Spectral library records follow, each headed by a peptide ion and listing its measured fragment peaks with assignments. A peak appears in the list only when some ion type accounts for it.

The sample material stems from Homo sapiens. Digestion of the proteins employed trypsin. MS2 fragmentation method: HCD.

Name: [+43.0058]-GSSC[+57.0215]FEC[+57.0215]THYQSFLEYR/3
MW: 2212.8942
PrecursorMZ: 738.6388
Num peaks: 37
101.03 18 b1
101.07 14 immonium Q
102.06 13 immonium E
110.07 57 immonium H
120.08 76 immonium F
133.04 58 immonium C(cam)
136.08 47 immonium Y
160.07 14 a2
170.06 27 b2-18
175.12 49 y1
188.07 22 b2
248.07 15 int(SC[+57.0215])
249.12 14 int(FE-28)
257.09 43 b3-18
275.10 13 b3
277.12 16 int(FE)
280.11 30 int(C[+57.0215]F-28)
308.10 16 int(C[+57.0215]F)
338.18 71 y2
437.15 21 int(C[+57.0215]FE)
467.22 24 y3
580.31 24 y4
621.80 31 y9^2
727.38 19 y5
752.34 39 y11^2
807.86 27 y12-18^2
814.41 62 y6
816.86 44 y12^2
890.39 69 y13^2
925.45 15 y7-17
942.47 71 y7
970.41 18 y14^2
970.91 27 y14^2 isotope
1105.53 100 y8
1242.59 43 y9
1343.64 20 y10
1503.66 16 y11
P(correct): 0.99

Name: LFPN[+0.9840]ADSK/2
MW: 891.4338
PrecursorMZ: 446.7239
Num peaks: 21
120.08 88 immonium F
129.10 15 y1-18
130.09 3 y1-17
147.11 7 y1
159.08 5 int(N[+0.9840]A-28)
187.07 6 int(N[+0.9840]A)
213.09 8 int(PN[+0.9840])
216.13 5 y2-18
233.16 100 a2
234.14 40 y2
261.16 17 b2
284.12 5 int(PN[+0.9840]A)
302.10 3 int(N[+0.9840]AD)
316.65 31 y6^2
349.17 8 y3
399.15 43 int(PN[+0.9840]AD)
420.21 18 y4
486.18 4 int(PN[+0.9840]ADS)
535.23 23 y5
614.28 13 y6-18
632.29 78 y6
P(correct): 0.99